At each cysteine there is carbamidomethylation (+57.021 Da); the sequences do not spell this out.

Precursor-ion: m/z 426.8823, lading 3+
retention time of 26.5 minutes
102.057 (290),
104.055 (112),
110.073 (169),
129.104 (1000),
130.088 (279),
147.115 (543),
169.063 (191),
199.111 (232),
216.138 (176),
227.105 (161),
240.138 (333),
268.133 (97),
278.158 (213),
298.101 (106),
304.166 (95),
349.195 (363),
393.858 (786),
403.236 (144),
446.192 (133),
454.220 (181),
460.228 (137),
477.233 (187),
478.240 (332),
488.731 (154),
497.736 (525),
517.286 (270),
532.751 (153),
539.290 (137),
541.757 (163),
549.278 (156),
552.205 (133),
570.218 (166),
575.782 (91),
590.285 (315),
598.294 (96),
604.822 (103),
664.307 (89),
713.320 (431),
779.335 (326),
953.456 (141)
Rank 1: VPEGGYHYTQK 0.99
Modifications: none
Calculated mass: 1277.6041 Da
Precursor error: +16.4 ppm
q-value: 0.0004
Order taken from the database: G4-H7, Y8-Q10
Ions assigned:
102.057	imm E
110.073	imm H
129.104	y(1)-18
130.088	y(1)-17
147.115	y(1)
393.858	y(10)^3
477.233	y(8)^2
532.751	y(9)-18^2
539.290	y(4)
541.757	y(9)^2
590.285	y(10)^2
953.456	y(8)
Likely also present: EGVSKDDAEAMK, charge 3, m/z 427.21; its peaks: y(2) 278.158, y(3) 349.195, y(4) 478.240, y(5) 549.278, y(6) 664.307, y(7) 779.335

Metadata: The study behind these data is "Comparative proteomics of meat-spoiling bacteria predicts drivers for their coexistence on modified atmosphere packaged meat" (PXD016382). The sample: material: bacterial cells; medium: meat simulation medium; time: exponential growth phase. Peptides were generated by digestion with trypsin. Instrument: Q Exactive HF-X, HCD.